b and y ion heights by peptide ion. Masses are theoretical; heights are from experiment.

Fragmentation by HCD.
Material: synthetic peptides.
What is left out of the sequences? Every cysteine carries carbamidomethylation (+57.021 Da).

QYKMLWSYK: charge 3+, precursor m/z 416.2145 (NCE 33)
> (147.113, 73) y1
> (199.108, 1) y3++
> (292.129, 2) b2
> (310.176, 70) y2
> (397.208, 100) y3
> (420.224, 1) b3
> (478.257, 3) y7++
> (550.765, 1) b8++
> (551.265, 6) b4
> (583.287, 56) y4
> (664.349, 2) b5
> (696.372, 17) y5
> (827.412, 13) y6
> (955.507, 2) y7

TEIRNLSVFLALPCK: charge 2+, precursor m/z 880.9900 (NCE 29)
> (147.113, 4) y1
> (307.143, 10) y2
> (404.196, 100) y3
> (457.259, 1) b8++
> (517.280, 14) y4
> (530.793, 8) b9++
> (587.335, 7) b10++
> (622.854, 4) b11++
> (701.401, 3) y6
> (765.945, 16) y13++
> (848.470, 10) y7
> (913.510, 8) b8
> (1060.579, 11) b9
> (1173.663, 8) b10
> (1244.700, 23) b11
> (1357.784, 63) b12

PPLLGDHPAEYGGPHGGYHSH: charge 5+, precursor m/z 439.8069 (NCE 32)
> (156.077, 100) y1
> (190.587, 6) y3++
> (195.113, 4) b2
> (243.109, 46) y2
> (297.800, 9) y8+++
> (308.197, 8) b3
> (316.807, 6) y9+++
> (329.141, 9) y6++
> (365.698, 10) b7++
> (380.168, 8) y3
> (397.670, 16) y7++
> (446.196, 10) y8++
> (449.743, 18) b9++
> (474.707, 8) y9++
> (478.302, 5) b5
> (489.213, 12) y14+++
> (503.218, 31) y10++
> (514.264, 23) b10++
> (584.750, 24) y11++
> (592.249, 10) y17+++
> (593.329, 38) b6
> (600.253, 10) y5
> (629.943, 10) y18+++
> (649.271, 9) y12++
> (657.274, 29) y6
> (684.789, 10) y13++
> (730.388, 28) b7
> (733.316, 24) y14++
> (794.333, 10) y7
> (1168.492, 5) y11